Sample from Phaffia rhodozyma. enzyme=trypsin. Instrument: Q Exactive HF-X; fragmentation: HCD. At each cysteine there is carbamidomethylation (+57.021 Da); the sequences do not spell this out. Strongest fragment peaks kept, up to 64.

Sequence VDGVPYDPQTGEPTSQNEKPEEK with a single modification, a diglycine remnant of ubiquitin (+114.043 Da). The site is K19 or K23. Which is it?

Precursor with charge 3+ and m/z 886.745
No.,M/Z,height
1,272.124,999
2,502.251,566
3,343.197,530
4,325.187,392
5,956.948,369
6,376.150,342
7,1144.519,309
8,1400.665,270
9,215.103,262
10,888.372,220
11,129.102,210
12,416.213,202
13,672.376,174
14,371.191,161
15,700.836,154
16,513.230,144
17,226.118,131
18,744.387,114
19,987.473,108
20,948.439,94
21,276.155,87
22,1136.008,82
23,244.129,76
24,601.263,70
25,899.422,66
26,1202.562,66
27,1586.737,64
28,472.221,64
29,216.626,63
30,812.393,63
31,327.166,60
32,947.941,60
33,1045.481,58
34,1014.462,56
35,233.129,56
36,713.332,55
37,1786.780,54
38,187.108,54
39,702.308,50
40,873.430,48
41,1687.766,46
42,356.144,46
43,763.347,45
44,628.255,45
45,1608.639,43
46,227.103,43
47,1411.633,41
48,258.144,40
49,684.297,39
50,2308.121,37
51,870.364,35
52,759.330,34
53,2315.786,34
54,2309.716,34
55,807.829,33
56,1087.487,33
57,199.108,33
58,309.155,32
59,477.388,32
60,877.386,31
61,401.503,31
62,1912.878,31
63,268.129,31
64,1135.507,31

K19, not K23, is consistent with y2 at 276.155 and y4 at 502.251. K19 is the modified position, so the peptide reads VDGVPYDPQTGEPTSQNEK(gg)PEEK.

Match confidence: 99%
Annotated peaks: 272.124 -> b3, 502.251 -> y4, 343.197 -> a4, 956.948 -> y16++, 376.150 -> PYD internal, 1144.519 -> y19++, 1400.665 -> y11, 215.103 -> b2, 129.102 -> y1-H2O, 371.191 -> b4, 700.836 -> y11++, 513.230 -> PQTGE internal, 226.118 -> PQ internal, 744.387 -> y5, 987.473 -> y7, 948.439 -> y16-NH3++, 276.155 -> y2, 1136.008 -> y19-NH3++, 244.129 -> a3, 601.263 -> PYDPQ internal, 899.422 -> y15-H2O++, 1202.562 -> y9, 1586.737 -> y13, 327.166 -> PQT internal, 947.941 -> y16-H2O++, 1014.462 -> y17++, 187.108 -> a2, 702.308 -> PYDPQT internal, 873.430 -> y6, 1687.766 -> y14, 356.144 -> PEE internal, 227.103 -> EP internal, 258.144 -> y2-H2O, 1087.487 -> y18-NH3++, 199.108 -> PT internal, 309.155 -> PQT-H2O internal, 1912.878 -> y16, 1135.507 -> y19-H2O++